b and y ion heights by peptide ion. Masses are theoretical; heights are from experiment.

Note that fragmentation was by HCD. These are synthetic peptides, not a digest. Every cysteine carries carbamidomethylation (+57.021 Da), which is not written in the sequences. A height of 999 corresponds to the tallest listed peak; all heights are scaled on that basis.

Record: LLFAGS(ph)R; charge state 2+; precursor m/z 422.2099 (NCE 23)
175.1190;20 = y1
227.1754;629 = b2
309.1258;170 = y5^2
365.6678;50 = y6^2
374.2438;60 = b3
399.1388;50 = y3
445.2809;10 = b4
470.1759;190 = y4
617.2443;999 = y5
730.3284;120 = y6

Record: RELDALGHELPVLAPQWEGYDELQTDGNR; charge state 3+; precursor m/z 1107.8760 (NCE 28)
175.1190;60 = y1
346.1833;320 = y3
446.7354;190 = b8^2
461.2103;40 = y4
511.2567;779 = b9^2
514.2620;200 = b4
562.2579;90 = y5
567.7988;999 = b10^2
585.2991;20 = b5
616.3251;360 = b11^2
665.8593;609 = b12^2
690.3165;80 = y6
698.3832;80 = b6
722.4014;430 = b13^2
755.4046;120 = b7
757.9199;430 = b14^2
803.4006;70 = y7
870.4756;80 = b16^2
892.4636;80 = b8
904.3977;320 = y15^2
932.4432;130 = y8
939.9163;60 = y16^2
963.5153;20 = b17^2
1021.5061;190 = b9
1028.0365;50 = b18^2
1047.4701;100 = y9
1056.5472;30 = b19^2
1094.5189;70 = y19^2
1134.5902;410 = b10
1210.5334;60 = y10
1267.5549;300 = y11
1330.7114;50 = b12
1396.5975;140 = y12
1443.7954;100 = b13
1514.8325;350 = b14
1582.6769;120 = y13
1807.7882;270 = y15
1878.8253;60 = y16

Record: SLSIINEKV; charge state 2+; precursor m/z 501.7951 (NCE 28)
118.0863;100 = y1
201.1234;410 = b2
246.1812;110 = y2
288.1554;110 = b3
358.2211;20 = y6^2
375.2238;40 = y3
401.2395;20 = b4
401.7371;20 = y7^2
489.2667;150 = y4
602.3508;360 = y5
715.4349;140 = y6
802.4669;999 = y7
885.5040;20 = b8

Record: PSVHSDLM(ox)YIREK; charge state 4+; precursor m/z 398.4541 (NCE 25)
147.1128;160 = y1
185.0921;70 = b2
211.1133;559 = b4^2
254.6293;90 = b5^2
284.1605;20 = b3
312.1428;320 = b6^2
368.6848;250 = b7^2
390.8656;60 = y9^3
421.2194;150 = b4
428.2233;140 = y6^2
432.2565;280 = y3
436.5519;480 = y10^3
439.2203;30 = b11^3
442.2025;270 = b8^2
469.5747;150 = y11^3
482.2345;170 = b12^3
484.7653;400 = y7^2
498.5854;999 = y12^3
542.2788;170 = y8^2
545.3406;230 = y4
585.7948;589 = y9^2
623.2784;80 = b6
654.3243;360 = y10^2
708.4039;360 = y5
736.3624;50 = b7
855.4393;60 = y6
883.3978;30 = b8

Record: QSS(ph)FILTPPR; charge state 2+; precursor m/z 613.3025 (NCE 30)
175.1190;110 = y1
216.0979;80 = b2
272.1717;60 = y2
369.2245;999 = y3
383.0963;30 = b3
470.2722;639 = y4
583.3562;879 = y5
696.4403;330 = y6
843.5087;140 = y7
1010.5071;50 = y8

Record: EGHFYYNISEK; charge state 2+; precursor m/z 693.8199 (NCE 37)
147.1128;470 = y1
276.1554;160 = y2
324.1302;999 = b3
363.1874;629 = y3
456.1878;20 = b7^2
471.1987;290 = b4
476.2715;180 = y4
590.3144;160 = y5
600.7878;40 = y9^2
634.2620;220 = b5
753.3777;180 = y6
797.3253;160 = b6
911.3682;200 = b7
916.4411;200 = y7
1024.4523;20 = b8
1063.5095;160 = y8

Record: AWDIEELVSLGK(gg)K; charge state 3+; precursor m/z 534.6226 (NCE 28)
147.1128;80 = y1
258.1237;330 = b2
280.1818;20 = y4^2
323.6978;90 = y5^2
373.1506;140 = b3
373.2320;60 = y6^2
389.2507;80 = y2
446.2722;480 = y3
486.2347;50 = b4
558.8166;70 = y9^2
559.3562;220 = y4
615.2773;30 = b5
646.3882;999 = y5
672.8721;380 = y11^2
745.4567;320 = y6
765.9117;80 = y12^2
857.4039;290 = b7
956.4724;40 = b8
987.5833;80 = y8
1043.5044;20 = b9
1116.6259;70 = y9

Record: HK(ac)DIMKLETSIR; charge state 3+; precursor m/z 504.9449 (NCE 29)
175.1190;130 = y1
303.1663;10 = y5^2
308.1717;210 = b2
359.7083;20 = y6^2
375.2350;110 = y3
423.1987;190 = b3
423.7558;210 = y7^2
454.7548;330 = b7^2
476.2827;609 = y4
489.2761;80 = y8^2
519.2761;180 = b8^2
536.2827;430 = b4
545.8181;120 = y9^2
603.3315;220 = y10^2
605.3253;999 = y5
667.3232;689 = b5
688.3843;380 = y11^2
718.4094;869 = y6
795.4182;210 = b6
846.5043;230 = y7
977.5448;40 = y8

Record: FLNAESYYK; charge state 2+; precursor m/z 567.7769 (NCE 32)
147.1128;90 = y1
261.1598;360 = b2
310.1761;260 = y2
375.2027;100 = b3
446.2398;20 = b4
473.2395;140 = y3
560.2715;280 = y4
689.3141;170 = y5
760.3512;260 = y6
874.3941;999 = y7
987.4782;150 = y8

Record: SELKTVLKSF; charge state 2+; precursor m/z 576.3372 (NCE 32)
166.0863;509 = y1
217.0819;999 = b2
253.1183;999 = y2
330.1660;200 = b3
381.2133;440 = y3
411.7578;140 = y7^2
450.2816;90 = b8^2
458.2609;130 = b4
468.2999;370 = y8^2
493.7977;529 = b9^2
494.2973;450 = y4
532.8212;40 = y9^2
559.3086;220 = b5
593.3657;120 = y5
658.3770;380 = b6
694.4134;549 = y6
771.4611;639 = b7
822.5084;380 = y7
899.5560;180 = b8
935.5924;190 = y8
986.5881;20 = b9

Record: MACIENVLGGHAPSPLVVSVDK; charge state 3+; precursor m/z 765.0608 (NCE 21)
203.0849;410 = b2
363.1155;500 = b3
476.1996;160 = b4
520.8030;50 = y10^2
591.7734;100 = b11^2
605.2422;80 = b5
624.8510;60 = y12^2
627.2919;120 = b12^2
653.3617;130 = y13^2
681.8724;350 = y14^2
738.4145;350 = y15^2
787.9487;50 = y16^2
818.3535;80 = b7
844.9702;380 = y17^2
909.4915;809 = y18^2
931.4376;80 = b8
966.0334;999 = y19^2
1040.5986;220 = y10
1046.0488;959 = y20^2
1081.5674;380 = y21^2